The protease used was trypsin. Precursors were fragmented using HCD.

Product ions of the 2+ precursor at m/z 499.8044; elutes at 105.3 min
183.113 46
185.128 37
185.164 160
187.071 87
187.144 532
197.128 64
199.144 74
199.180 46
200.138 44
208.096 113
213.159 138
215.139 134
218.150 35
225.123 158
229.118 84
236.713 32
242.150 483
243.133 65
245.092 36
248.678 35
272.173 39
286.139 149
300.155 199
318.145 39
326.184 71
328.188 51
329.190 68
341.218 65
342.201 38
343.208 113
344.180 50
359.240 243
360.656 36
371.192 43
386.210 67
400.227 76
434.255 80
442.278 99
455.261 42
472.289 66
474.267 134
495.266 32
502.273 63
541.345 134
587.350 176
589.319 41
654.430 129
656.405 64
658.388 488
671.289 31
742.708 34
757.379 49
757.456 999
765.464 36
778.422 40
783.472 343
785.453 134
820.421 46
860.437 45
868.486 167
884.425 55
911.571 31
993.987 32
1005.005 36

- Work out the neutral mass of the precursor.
  997.594 Da, from (m/z − 1.00728) × 2.

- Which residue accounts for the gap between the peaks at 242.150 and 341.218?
  With a residue mass of 99.068, valine (V) matches the gap of 99.068.

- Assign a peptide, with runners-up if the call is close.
  LQVAIDAIR
Reliability: very high

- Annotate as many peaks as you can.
  185.128,AI internal
187.071,DA internal
225.123,b2-NH3
229.118,ID internal
242.150,b2
300.155,AID internal
341.218,b3
359.240,y3
371.192,AIDA internal
434.255,y8-H2O++
474.267,y4
587.350,y5
658.388,y6
757.456,y7
868.486,y8-NH3
Probable co-eluting peptide: TIELVVPAR/2 at m/z 499.31, with b2 215.139, y3 343.208, b3 344.180, y4 442.278, y5 541.345, y6 654.430, y7 783.472